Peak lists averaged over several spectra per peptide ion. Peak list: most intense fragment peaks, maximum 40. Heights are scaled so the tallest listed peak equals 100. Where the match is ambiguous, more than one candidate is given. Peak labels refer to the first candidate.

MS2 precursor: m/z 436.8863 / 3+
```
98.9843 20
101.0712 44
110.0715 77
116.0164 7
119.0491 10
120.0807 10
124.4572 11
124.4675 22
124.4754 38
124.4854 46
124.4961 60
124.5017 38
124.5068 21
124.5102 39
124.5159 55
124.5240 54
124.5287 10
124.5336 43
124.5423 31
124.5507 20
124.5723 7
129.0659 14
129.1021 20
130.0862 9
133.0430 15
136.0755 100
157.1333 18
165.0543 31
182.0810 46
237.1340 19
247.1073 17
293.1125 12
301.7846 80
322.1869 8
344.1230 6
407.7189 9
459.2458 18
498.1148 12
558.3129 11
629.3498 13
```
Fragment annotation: [(182.0810, "y1"), (322.1869, "b3"), (459.2458, "b4"), (558.3129, "b5"), (629.3498, "b6"), (407.7189, "b8++"), (293.1125, "y2-NH3"), (157.1333, "a2"), (101.0712, "Q immonium"), (110.0715, "H immonium"), (136.0755, "Y immonium")]
Candidates: {"LAHHVAQGANQY": 0.99}
Mods: none | Theoretical neutral mass: 1307.6371 Da | Protein: Methionine aminotransferase (ybdL, P77806)

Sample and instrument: Organism(s): Escherichia coli. Fragmentation type: HCD.